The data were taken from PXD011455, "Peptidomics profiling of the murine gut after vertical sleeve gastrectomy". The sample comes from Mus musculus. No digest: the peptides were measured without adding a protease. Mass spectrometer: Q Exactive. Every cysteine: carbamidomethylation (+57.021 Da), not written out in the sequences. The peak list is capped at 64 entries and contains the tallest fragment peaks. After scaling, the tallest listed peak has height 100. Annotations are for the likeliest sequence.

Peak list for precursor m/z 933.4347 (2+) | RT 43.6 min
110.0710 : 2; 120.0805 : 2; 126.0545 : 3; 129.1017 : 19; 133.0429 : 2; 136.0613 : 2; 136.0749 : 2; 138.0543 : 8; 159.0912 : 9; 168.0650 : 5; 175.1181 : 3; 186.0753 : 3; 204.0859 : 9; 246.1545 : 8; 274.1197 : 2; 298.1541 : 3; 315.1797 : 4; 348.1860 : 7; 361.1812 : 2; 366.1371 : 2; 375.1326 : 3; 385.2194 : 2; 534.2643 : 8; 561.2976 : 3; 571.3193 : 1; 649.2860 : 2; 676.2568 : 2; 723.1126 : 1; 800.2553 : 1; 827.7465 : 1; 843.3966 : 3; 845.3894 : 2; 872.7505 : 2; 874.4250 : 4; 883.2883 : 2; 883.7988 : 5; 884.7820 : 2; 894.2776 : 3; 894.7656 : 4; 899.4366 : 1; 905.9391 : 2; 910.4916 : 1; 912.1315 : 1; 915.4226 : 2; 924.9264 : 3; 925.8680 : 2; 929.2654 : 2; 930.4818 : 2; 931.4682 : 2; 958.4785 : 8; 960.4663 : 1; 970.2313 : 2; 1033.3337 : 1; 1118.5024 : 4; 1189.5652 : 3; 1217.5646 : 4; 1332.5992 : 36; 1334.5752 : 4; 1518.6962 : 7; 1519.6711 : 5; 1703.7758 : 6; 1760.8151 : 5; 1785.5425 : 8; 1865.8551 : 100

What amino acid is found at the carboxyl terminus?
S, that is, serine.

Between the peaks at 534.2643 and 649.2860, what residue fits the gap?
Measured gap 115.0217 versus residue mass 115.0269: a match to aspartate (D).

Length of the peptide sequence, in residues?
The peptide is 16 residues long.

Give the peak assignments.
133.0429: immonium C(cam); 159.0912: immonium W; 348.1860: y4; 375.1326: internal CVD; 385.2194: b3; 534.2643: y5; 571.3193: b5; 649.2860: y6; 843.3966: b14-H2O^2; 845.3894: b7; 924.9264: parent-NH3^2; 930.4818: a8; 958.4785: b8; 1118.5024: b9; 1217.5646: b10; 1332.5992: b11; 1518.6962: b12; 1703.7758: b14; 1760.8151: b15; 1865.8551: parent

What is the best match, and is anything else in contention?
1) RVESVNCICVDWKGGS - 0.99